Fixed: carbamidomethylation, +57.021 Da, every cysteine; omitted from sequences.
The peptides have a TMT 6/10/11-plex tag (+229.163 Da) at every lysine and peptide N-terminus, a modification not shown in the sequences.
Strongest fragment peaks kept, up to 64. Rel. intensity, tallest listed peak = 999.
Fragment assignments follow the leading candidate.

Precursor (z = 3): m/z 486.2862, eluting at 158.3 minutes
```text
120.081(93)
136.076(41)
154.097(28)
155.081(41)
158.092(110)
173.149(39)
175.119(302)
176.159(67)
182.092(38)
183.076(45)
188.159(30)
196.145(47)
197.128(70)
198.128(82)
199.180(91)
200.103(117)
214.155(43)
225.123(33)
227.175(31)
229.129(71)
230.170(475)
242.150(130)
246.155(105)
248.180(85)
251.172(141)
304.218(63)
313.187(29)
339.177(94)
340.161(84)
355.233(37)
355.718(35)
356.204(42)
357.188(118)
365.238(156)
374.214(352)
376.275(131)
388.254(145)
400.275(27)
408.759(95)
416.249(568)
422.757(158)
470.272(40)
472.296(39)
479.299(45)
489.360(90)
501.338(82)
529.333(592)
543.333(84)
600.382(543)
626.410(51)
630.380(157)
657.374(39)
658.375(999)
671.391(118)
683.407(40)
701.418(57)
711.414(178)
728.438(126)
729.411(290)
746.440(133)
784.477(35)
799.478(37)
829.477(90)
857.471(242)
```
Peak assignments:
158.092 y1-NH3
175.119 y1
199.180 int II-CO
200.103 int AQ
214.155 int QI-CO
227.175 int II
229.129 y2-NH3
230.170 cleaved tag
242.150 int QI
246.155 y2
313.187 int AQI
355.233 int QII
356.204 y3-H2O
357.188 y3-NH3
374.214 y3
388.254 a1
416.249 b1
470.272 y4-NH3
501.338 a2
529.333 b2
600.382 y5
630.380 a3
658.375 b3
701.418 a4
728.438 y6
729.411 b4
799.478 y7
829.477 a5
857.471 b5
Call: WLEAQIIQAR, probability 0.99
Modifications: only the fixed ones | Theoretical neutral mass: 1455.8401 Da | Intensity explained: 70% | Backbone bonds with an ion: 8 of 9 | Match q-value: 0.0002 | Species: Homo sapiens | Observed mass: 1455.837 Da

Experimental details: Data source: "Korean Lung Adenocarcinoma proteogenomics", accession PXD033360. The specimen is from Homo sapiens. Conditions of this sample: material: lung tissue; clinical group: never-smoker lung adenocarcinoma without EGFR or ALK alteration; extract: tryptic peptides, high-pH reversed-phase fraction, global proteome; fraction: 10. Proteolytic enzyme: trypsin. Note that the data were acquired on Q Exactive with HCD fragmentation.